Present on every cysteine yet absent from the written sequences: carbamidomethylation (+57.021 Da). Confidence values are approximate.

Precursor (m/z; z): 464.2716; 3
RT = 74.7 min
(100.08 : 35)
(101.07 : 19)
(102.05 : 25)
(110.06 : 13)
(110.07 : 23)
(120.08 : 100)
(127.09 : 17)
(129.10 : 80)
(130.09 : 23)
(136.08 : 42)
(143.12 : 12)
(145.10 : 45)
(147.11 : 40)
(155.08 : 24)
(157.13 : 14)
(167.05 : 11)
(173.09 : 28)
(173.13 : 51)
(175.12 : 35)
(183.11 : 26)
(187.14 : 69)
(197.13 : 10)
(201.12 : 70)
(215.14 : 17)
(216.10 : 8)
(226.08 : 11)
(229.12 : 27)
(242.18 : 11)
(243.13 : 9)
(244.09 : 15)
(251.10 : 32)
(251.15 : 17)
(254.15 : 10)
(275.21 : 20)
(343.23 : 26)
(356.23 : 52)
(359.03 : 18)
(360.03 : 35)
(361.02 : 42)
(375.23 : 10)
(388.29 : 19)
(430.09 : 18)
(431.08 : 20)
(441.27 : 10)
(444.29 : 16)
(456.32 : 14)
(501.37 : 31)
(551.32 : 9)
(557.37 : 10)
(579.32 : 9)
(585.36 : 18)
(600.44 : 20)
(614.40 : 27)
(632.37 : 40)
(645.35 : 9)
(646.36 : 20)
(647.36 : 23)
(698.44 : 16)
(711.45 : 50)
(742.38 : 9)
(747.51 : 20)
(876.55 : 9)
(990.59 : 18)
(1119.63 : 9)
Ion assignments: 147.11 [y1], 275.21 [y2], 388.29 [y3], 501.37 [y4], 600.44 [y5], 747.51 [y6], 876.55 [y7], 990.59 [y8], 1119.63 [y9], 173.09 [b2], 129.10 [y1-H2O], 130.09 [y1-NH3], 551.32 [y9-H2O++], 155.08 [b2-H2O], 254.15 [b3-H2O], 145.10 [a2], 102.05 [E immonium], 120.08 [F immonium]
Possible peptides:
#1 ATVENEFVLLKK (very strong)
Modified residues: none
Chemical formula: C64H107N15O19
Calculated mass: 1389.7868 Da
Explained intensity: 33%
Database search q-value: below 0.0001
Protein: Keratin 5 (LOC115584555, A0A671UA90)
Protein positions: 254-265
Species: Sparus aurata
Residues the ladder does not order: A1-T2

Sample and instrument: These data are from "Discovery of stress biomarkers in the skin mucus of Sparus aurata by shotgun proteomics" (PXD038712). The biological material was derived from Sparus aurata. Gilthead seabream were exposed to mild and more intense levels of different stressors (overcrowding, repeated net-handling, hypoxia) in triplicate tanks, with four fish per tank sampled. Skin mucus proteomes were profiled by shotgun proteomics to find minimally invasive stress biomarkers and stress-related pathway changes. The sample: material: skin mucus; treatment: repeated net-handling. For digestion, trypsin was used. The measurements were made on Q Exactive.